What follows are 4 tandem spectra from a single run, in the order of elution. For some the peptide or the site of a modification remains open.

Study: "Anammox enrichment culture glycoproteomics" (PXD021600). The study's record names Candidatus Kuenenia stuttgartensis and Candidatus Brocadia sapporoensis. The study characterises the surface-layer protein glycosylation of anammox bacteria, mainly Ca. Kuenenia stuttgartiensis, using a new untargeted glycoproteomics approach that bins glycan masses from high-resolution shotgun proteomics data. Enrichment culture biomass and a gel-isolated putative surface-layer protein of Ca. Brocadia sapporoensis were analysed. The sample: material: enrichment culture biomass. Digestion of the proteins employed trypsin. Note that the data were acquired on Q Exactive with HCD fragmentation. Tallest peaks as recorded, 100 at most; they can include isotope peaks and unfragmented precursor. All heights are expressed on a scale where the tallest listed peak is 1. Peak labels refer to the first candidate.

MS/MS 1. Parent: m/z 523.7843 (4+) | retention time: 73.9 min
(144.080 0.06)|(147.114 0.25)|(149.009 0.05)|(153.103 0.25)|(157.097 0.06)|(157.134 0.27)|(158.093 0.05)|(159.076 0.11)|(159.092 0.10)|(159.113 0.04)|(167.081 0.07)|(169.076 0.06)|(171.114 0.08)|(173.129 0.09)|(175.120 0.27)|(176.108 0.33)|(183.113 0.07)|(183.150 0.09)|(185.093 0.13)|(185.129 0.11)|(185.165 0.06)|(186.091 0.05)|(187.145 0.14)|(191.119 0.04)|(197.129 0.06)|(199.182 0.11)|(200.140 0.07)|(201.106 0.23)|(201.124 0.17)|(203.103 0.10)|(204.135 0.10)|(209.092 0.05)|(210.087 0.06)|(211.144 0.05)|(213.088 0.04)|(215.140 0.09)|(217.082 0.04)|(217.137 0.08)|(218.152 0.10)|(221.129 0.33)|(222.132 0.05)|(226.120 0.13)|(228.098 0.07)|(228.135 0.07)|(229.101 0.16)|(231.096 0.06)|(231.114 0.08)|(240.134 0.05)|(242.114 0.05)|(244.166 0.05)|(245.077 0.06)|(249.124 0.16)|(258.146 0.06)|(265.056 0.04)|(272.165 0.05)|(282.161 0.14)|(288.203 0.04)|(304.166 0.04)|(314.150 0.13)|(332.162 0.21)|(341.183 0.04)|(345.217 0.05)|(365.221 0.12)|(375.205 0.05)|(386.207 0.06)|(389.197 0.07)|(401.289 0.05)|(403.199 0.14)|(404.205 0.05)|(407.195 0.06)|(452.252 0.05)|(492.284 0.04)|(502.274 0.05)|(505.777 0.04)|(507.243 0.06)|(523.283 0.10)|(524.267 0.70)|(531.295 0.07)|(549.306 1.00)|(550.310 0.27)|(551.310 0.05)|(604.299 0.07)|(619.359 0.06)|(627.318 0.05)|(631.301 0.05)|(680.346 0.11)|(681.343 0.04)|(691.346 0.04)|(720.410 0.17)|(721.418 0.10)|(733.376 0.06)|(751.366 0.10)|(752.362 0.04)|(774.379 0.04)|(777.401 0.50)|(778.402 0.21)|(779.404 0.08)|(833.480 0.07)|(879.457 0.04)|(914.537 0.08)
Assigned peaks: y1 147.11; y5 604.30; y6 751.37; y7 879.46; y8^3 332.16; b2 185.13; b10^2 549.31; y2-H2O 258.15; y3-H2O 386.21; a2 157.13; y6 iso1 752.36
Best candidate: ALEDINKLVTDKFAEQEK selected as M+1 (50%)

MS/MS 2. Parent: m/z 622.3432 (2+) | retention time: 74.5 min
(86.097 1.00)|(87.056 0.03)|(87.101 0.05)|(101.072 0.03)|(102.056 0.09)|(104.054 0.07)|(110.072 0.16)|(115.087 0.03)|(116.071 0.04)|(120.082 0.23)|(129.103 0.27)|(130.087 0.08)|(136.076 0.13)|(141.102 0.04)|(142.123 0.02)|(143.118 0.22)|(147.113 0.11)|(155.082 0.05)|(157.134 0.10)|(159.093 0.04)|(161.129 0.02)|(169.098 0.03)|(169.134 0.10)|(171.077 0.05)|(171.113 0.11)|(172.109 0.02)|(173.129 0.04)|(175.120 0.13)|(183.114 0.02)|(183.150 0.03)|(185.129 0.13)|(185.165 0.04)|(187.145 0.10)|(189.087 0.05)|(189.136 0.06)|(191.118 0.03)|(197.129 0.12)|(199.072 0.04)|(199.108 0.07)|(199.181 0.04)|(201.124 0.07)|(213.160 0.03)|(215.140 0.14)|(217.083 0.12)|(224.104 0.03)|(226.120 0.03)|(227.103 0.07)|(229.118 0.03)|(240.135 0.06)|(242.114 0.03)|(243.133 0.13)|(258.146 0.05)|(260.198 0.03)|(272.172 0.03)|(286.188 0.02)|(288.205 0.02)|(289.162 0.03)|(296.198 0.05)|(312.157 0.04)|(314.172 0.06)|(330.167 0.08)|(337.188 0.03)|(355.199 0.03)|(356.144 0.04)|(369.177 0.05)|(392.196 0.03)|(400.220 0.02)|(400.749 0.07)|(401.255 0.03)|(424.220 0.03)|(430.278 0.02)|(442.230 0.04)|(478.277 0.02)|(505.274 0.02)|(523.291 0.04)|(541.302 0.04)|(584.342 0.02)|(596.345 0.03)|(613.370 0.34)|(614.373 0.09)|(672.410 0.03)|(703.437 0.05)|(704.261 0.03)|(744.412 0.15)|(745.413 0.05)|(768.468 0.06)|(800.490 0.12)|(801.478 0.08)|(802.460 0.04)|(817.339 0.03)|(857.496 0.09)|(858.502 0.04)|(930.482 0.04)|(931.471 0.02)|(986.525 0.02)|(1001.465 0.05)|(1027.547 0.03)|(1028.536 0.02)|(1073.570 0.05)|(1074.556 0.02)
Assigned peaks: y1 175.12; y5 613.37; y6 744.41; y7 857.50; y9 1073.57; b2 171.11; b3 258.15; y3-NH3 400.22; y5-NH3 596.35; b3-H2O 240.14; b4-H2O 369.18; a2 143.12; int(PVV) 296.20; int(LSE-H2O) 312.16; int(LSE) 330.17; L/I immonium 86.10; E immonium 102.06; M immonium 104.05; L/I immonium iso1 87.10; y5 iso1 614.37; y6 iso1 745.41; y7 iso1 858.50
Best candidate: GLSELMPVVE(+14.02)R (45%); GLSELMPVVER(+14.02) (40%)
The doubt is over which residue is modified.

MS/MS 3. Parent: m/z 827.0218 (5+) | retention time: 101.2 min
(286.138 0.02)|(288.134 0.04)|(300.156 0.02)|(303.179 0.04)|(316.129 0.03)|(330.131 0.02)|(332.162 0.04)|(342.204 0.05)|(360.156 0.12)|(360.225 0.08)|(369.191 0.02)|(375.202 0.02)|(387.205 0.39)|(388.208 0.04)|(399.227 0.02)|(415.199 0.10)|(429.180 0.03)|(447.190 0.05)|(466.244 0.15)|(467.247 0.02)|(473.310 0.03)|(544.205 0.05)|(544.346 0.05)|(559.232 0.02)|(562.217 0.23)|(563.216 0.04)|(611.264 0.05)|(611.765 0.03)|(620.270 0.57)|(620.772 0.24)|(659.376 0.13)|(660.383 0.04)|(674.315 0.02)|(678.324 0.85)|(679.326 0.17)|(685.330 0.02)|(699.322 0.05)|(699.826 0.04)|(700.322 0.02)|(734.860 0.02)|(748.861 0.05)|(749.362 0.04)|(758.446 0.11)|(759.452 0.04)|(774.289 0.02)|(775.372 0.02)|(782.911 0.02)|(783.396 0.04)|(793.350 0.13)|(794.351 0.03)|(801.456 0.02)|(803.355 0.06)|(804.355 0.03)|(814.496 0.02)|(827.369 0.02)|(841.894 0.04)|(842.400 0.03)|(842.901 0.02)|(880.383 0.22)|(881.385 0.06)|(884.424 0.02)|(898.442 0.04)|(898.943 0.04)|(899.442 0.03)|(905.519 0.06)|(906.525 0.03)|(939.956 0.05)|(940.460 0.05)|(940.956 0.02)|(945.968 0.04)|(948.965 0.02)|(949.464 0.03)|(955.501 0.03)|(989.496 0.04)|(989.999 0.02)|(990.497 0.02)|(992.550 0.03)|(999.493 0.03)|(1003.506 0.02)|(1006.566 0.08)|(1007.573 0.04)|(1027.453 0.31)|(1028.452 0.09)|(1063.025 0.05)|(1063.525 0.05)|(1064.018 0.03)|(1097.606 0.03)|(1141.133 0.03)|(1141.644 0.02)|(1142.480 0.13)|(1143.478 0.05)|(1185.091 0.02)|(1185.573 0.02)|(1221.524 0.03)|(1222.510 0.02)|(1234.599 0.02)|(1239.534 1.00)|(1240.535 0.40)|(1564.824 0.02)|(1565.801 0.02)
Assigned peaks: y4 360.23; y5 473.31; y6 544.35; y7 659.38; y8 758.45; y9 905.52; y10 1006.57; b3 375.20; b13^2 699.32; b14^2 748.86; b15^2 841.89; b16^2 898.44; b17^2 948.97; b19^2 1063.03; b21^2 1185.09; y18-NH3^2 945.97; b11-H2O 1185.57; b17-H2O^2 939.96; b18-H2O^2 989.50; y7 iso1 660.38; b13^2 iso1 699.83; b13^2 iso2 700.32; b14^2 iso1 749.36; y8 iso1 759.45; b15^2 iso1 842.40; b15^2 iso2 842.90; b16^2 iso1 898.94; b16^2 iso2 899.44; y9 iso1 906.53; b17-H2O^2 iso1 940.46; b17-H2O^2 iso2 940.96; b17^2 iso1 949.46; b18-H2O^2 iso1 990.00; b18-H2O^2 iso2 990.50; y10 iso1 1007.57; b19^2 iso1 1063.53; b19^2 iso2 1064.02
Best candidate: FVQQTGGHGQYGHVWITVEPFKEGDEPVTFVDAIVGGK selected as M+2 (90%)
Bonds covered: 15 of 37; From protein: Elongation factor G (fusA, Q1Q141); Residues: 493-530; Residues whose order the peaks leave open: F1-Q3, Q4-H13, V18-E19, P20-F21, K22-V28, V35-K38

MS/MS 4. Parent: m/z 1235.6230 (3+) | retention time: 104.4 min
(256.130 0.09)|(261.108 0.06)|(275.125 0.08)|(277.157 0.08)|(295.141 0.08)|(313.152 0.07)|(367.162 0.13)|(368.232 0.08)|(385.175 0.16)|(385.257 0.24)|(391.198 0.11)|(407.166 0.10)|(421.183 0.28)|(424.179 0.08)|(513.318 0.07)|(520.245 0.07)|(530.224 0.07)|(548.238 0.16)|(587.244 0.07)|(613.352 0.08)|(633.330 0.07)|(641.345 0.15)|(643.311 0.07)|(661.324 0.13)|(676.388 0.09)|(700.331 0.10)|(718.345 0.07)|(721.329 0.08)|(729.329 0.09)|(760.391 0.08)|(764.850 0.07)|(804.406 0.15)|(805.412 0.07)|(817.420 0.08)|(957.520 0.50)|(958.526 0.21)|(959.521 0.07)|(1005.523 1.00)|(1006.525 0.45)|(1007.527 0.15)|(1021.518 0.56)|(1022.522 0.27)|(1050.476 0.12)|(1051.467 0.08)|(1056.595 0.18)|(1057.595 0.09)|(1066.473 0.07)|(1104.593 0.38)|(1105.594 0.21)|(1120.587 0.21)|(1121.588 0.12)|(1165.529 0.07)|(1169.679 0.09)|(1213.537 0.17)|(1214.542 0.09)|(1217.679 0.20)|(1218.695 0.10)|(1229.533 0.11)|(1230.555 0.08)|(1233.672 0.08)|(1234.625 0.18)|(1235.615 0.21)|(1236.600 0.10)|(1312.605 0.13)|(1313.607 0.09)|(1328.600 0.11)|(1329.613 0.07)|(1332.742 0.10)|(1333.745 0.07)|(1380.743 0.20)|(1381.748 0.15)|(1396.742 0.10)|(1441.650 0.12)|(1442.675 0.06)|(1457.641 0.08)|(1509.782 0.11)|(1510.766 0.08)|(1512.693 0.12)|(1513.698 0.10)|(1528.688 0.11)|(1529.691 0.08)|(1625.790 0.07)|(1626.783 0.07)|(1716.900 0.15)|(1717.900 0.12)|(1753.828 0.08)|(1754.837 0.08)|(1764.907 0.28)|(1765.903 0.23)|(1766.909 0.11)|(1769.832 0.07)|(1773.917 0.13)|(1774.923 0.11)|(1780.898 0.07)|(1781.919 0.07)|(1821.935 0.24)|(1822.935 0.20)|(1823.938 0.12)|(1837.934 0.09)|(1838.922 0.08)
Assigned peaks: y3 385.26; y4 513.32; y5 676.39; y8 1005.52; y9 1104.59; y10 1217.68; y11 1380.74; y12 1509.78; y15 1764.91; y16 1821.94; b2 277.16; b3 391.20; b5 641.35; b6 804.41; b8 1066.47; b9 1229.53; b10 1328.60; b11 1457.64; b11^2 729.33; b12 1528.69; b12^2 764.85; b15 1769.83; y3-NH3 368.23; a5 613.35; int(PGT) 256.13; int(GPGT) 313.15; int(PGTE) 385.18; int(PGTEY) 548.24; int(PGTEYI) 661.32; b6 iso1 805.41; y8 iso1 1006.53; y8 iso2 1007.53; y9 iso1 1105.59; b10 iso1 1329.61; y11 iso1 1381.75; b12 iso1 1529.69; y15 iso1 1765.90; y15 iso2 1766.91; y16 iso1 1822.94; y16 iso2 1823.94
Best candidate: YLNIHYM(+15.99)DYVEALGALGPGTEYIVPTMYQPIR selected as M+1 (80%); YLNIHYMDYVEALGALGP(+15.99)GTEYIVPTMYQPIR selected as M+1 (20%)
The doubt is over which residue is modified.
From protein: Putative PQQ biosynthesis protein C (pqqC, Q1PYI1); Residues: 134-165